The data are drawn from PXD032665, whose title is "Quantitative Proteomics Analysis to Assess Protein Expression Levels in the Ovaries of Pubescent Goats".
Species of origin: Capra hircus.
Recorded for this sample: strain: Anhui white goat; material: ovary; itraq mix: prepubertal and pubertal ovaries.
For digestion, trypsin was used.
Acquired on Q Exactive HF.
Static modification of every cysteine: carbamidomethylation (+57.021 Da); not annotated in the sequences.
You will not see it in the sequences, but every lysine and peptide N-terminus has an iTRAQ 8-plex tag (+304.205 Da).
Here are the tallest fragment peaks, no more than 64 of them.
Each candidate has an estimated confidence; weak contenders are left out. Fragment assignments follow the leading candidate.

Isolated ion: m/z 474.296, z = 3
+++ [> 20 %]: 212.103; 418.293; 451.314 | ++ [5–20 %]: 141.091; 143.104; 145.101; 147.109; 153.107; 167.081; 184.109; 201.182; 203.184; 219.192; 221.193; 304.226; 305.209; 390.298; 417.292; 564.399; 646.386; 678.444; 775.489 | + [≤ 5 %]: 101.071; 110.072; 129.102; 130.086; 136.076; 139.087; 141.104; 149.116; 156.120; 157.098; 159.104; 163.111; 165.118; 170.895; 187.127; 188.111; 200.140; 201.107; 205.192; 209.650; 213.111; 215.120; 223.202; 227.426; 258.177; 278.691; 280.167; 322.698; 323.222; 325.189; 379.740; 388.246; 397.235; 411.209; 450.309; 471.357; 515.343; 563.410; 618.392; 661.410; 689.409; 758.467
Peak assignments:
451.314: y1
564.399: y2
678.444: y3
775.489: y4
388.246: y4 2+
418.293: b1
515.343: b2
646.386: b3
661.410: y3-NH3
758.467: y4-NH3
379.740: y4-NH3 2+
390.298: a1
618.392: a3
212.103: internal-PN
305.209: tag ion
Possible peptides:
1. LPMPNLK (secure)
Share of listed intensity explained: 57%
Cleavages seen: 6 of 6
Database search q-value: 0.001